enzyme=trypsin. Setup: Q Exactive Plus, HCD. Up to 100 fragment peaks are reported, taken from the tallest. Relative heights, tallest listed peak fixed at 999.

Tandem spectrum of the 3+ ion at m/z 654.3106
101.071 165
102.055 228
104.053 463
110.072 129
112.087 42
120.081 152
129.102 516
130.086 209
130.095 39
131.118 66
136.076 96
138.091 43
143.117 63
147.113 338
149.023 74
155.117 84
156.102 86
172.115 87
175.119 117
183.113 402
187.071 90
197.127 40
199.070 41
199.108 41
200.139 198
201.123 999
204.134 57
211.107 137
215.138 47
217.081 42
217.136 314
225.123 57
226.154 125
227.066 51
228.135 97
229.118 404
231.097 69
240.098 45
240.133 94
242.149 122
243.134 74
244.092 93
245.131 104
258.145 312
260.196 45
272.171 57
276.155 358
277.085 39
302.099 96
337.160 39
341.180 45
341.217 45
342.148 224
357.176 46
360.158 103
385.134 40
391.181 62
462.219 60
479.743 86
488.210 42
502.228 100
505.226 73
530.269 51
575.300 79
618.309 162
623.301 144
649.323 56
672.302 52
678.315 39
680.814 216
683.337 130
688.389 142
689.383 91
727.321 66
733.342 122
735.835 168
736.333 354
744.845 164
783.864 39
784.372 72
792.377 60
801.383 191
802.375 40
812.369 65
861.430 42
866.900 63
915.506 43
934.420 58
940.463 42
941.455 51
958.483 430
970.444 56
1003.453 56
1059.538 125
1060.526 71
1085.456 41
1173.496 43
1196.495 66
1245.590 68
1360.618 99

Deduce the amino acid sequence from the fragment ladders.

A neutral mass of 1959.910 Da follows from the precursor at m/z 654.3106 with charge 3+.

y series from the C-terminal end, starting value H2O + H+ (19.018):
y1 147.113: +128.095 = K
y2 276.155: +129.042 = E
y3 391.181: +115.026 = D
y4 505.226: +114.045 = N
y5 618.309: +113.083 = L/I
y6 733.342: +115.033 = D
y7 861.430: +128.088 = K
y8 958.483: +97.053 = P
y9 1059.538: +101.055 = T
y11 1245.590: +186.052 = a gap that could be A + D, or E + G
y12 1360.618: +115.028 = perhaps D
Last y -> MH+ (whole peptide): 600.30 = a gap that this step does not resolve

b series | from N-terminus | start H+ (1.007):
b2 229.118: +228.111 = a gap that could be D + L/I, or E + V, or M + P
b3 360.158: +131.040 = M

Joining the ladders at b 360.158 and y 1360.618: 241.15 = a gap that could be L/I + Q

The steps fix {228.111}M{241.15}{115.028}{186.052}TPKDLNDEK, where a mass stands for residues that they leave open. Mass does not tell L from I, so L stands for either.

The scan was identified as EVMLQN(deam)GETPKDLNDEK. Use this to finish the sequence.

EV weighs 228.111, for the gap of 228.111.
LQ weighs 241.143, for the gap of 241.15.
N(deam) weighs 115.027, for the gap of 115.028.
GE weighs 186.064, for the gap of 186.052.
Its calculated mass is 1959.910 Da, and the precursor gives 1959.910.

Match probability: 0.99
Fragment matches: 147.11 y1; 276.16 y2; 391.18 y3; 505.23 y4; 618.31 y5; 733.34 y6; 861.43 y7; 958.48 y8; 479.74 y8++; 1059.54 y9; 530.27 y9++; 1245.59 y11; 623.30 y11++; 1360.62 y12; 680.81 y12++; 744.85 y13++; 801.38 y14++; 866.90 y15++; 229.12 b2; 360.16 b3; 672.30 b12++; 129.10 y1-H2O; 130.09 y1-NH3; 258.15 y2-H2O; 940.46 y8-H2O; 941.46 y8-NH3; 735.84 y13-H2O++; 736.33 y13-NH3++; 792.38 y14-H2O++; 211.11 b2-H2O; 342.15 b3-H2O; 102.06 a1; 201.12 a2; 187.07 internal GE; 199.11 internal TP; 200.14 internal LN-CO; 217.14 internal ML-CO; 226.15 internal PK; 228.14 internal LN; 231.10 internal ET; 242.15 internal LQ; 244.09 internal QN(deam); 245.13 internal ML; 302.10 internal N(deam)GE; 341.18 internal PKD; 357.18 internal LQN(deam); 683.34 internal PKDLND; 101.07 imm Q; 104.05 imm M